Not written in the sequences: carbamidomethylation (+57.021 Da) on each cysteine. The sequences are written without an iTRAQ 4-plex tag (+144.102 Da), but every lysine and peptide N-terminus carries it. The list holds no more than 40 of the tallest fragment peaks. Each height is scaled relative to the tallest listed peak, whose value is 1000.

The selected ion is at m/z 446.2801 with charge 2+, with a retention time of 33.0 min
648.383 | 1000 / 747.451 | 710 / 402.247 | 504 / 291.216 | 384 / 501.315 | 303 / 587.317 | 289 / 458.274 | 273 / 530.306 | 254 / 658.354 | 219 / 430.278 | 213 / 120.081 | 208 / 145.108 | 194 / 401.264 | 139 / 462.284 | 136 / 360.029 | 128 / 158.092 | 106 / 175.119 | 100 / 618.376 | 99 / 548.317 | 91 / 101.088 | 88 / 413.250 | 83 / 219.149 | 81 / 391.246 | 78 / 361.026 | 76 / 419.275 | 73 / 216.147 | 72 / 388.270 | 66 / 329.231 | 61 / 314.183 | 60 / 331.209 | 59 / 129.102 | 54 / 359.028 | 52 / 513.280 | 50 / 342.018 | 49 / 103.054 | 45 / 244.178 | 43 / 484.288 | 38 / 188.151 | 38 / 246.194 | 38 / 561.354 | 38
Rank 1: VFAVGVR (confident, 99%)
Mods: only the fixed ones; Molecular formula: C39[13C]3H70N11[15N]O9; Calculated mass: 890.5460 Da; Backbone bonds with an ion: 6 of 6; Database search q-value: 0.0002; Observed mass: 890.546 Da; Order not fixed by the main ion series: none
Ion assignments:
120.081: immonium F
145.108: cleaved tag
158.092: y1-NH3
175.119: y1
244.178: b1
314.183: y3-NH3
331.209: y3
391.246: b2
413.250: y4-NH3
430.278: y4
462.284: b3
484.288: y5-NH3
501.315: y5
561.354: b4
618.376: b5
648.383: y6

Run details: Organism(s): Homo sapiens. Pooled tissue disrupted in liquid nitrogen, lysed in 0.5% SDS/100 mM TEAB, BCA assay; serum pooled and depleted with MARS-14 column; iTRAQ labelling; LC-MS/MS on LTQ Orbitrap. Experimental condition: material: brain vessel tissue; groups in itraq mix: control and three intracranial aneurysm subgroups (pooled). Proteins were digested with trypsin. The mass spectrometer used was LTQ Orbitrap, with HCD as the fragmentation method.